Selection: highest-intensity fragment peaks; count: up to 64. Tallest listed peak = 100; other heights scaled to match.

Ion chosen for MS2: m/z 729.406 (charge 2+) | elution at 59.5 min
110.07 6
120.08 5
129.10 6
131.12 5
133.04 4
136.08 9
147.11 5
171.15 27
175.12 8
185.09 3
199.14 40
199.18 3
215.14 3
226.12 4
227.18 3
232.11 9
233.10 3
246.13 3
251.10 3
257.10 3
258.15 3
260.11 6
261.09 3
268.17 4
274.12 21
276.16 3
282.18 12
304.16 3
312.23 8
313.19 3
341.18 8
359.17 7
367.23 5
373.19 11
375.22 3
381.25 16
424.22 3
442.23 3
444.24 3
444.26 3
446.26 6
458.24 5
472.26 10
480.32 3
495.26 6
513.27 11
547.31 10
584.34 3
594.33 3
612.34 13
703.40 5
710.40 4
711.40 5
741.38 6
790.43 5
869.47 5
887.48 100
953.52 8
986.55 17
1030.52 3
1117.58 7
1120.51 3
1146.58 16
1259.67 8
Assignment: VVIC[Carbamidomethyl]VPSGVTAVEK (confidence 99%)
Mods: carbamidomethylation on C4; Formula: C64H112N16O20S; Theoretical neutral mass: 1456.7960 Da; Explained intensity: 67%; Organism: Dehalobacter restrictus; Stretches of unproven order: G8-V9
Marked peaks: y1-H2O = 129.10 | imm. C(cam) = 133.04 | y1 = 147.11 | a2 = 171.15 | internal-PS = 185.09 | b2 = 199.14 | internal-C[Carbamidomethyl]V-CO = 232.11 | internal-IC[Carbamidomethyl]-CO = 246.13 | y2-H2O = 258.15 | internal-C[Carbamidomethyl]V = 260.11 | internal-IC[Carbamidomethyl] = 274.12 | y2 = 276.16 | b3 = 312.23 | internal-VPSG = 341.18 | internal-VIC[Carbamidomethyl] = 373.19 | y3 = 375.22 | internal-PSGVT = 442.23 | y9^2 = 444.24 | a4 = 444.26 | y4 = 446.26 | b4 = 472.26 | internal-PSGVTA = 513.27 | y5 = 547.31 | y7 = 703.40 | y8 = 790.43 | y9-H2O = 869.47 | y9 = 887.48 | y10 = 986.55 | y11 = 1146.58 | y12 = 1259.67

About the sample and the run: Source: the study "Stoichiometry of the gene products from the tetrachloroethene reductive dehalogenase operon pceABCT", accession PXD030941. In terms of species, the sample is from Dehalobacter restrictus. The protease here was trypsin. The mass spectrometer used was Orbitrap Exploris 480, with HCD as the fragmentation method.